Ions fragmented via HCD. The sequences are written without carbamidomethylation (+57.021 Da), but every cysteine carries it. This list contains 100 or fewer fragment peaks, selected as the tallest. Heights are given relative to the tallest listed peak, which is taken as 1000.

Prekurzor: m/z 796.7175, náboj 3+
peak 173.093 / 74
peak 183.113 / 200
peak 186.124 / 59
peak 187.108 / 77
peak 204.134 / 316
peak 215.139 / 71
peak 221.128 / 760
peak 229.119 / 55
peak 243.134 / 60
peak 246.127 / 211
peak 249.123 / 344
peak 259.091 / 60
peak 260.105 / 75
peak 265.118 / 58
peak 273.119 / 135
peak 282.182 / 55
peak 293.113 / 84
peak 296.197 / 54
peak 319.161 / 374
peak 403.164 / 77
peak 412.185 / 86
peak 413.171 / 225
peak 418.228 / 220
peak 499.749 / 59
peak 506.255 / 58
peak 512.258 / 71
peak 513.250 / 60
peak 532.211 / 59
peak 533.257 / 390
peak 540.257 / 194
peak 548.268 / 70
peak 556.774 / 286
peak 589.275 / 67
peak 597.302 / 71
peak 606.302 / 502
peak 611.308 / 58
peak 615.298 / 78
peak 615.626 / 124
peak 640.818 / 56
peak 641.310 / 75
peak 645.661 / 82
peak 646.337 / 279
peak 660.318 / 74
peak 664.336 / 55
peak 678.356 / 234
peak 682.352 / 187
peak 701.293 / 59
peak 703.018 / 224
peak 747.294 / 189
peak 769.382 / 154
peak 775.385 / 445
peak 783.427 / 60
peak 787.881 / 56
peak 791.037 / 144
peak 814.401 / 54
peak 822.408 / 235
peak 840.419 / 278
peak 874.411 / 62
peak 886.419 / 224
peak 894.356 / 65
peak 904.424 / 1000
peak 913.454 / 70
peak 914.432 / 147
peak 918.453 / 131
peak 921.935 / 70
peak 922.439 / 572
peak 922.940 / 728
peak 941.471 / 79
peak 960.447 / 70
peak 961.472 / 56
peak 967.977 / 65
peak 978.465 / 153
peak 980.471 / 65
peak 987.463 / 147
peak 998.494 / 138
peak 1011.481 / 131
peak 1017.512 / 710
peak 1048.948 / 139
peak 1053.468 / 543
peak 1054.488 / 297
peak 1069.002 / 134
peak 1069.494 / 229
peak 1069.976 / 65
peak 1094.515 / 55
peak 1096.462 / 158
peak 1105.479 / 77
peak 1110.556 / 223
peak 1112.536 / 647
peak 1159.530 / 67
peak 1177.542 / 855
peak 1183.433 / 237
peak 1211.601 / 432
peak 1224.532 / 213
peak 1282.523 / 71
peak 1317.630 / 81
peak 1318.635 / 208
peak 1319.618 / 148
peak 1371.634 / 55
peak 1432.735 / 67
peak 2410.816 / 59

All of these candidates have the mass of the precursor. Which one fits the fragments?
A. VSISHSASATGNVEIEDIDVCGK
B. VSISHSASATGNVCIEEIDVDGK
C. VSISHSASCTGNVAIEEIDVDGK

VSISHSASATGNVCIEEIDVDGK, labeled B. A count of matched b and y ions gives 15 for A, 23 for B and 13 for C.

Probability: 0.99
Assigned peaks: 173.093: int(AT), 186.124: y2-H2O, 187.108: b2, 204.134: y2, 215.139: int(IE-CO), 229.119: int(ID), 243.134: int(IE), 259.091: int(EE), 260.105: int(VC), 273.119: int(TGN), 282.182: b3-H2O, 319.161: y3, 403.164: int(CIE), 418.228: y4, 499.749: b11 2+, 532.211: int(CIEE), 533.257: y5, 556.774: b12 2+, 589.275: y10 2+, 597.302: b13-H2O 2+, 606.302: b13 2+, 611.308: b6, 646.337: y6, 664.336: b7-H2O, 682.352: b7, 769.382: b8, 775.385: y7, 791.037: p-NH3 3+, 822.408: b9-H2O, 840.419: b9, 886.419: y8-H2O, 904.424: y8, 941.471: b10, 980.471: b11-H2O, 998.494: b11, 1017.512: y9, 1094.515: b12-H2O, 1112.536: b12, 1159.530: y10-H2O, 1177.542: y10, 1211.601: b13, 1371.634: b14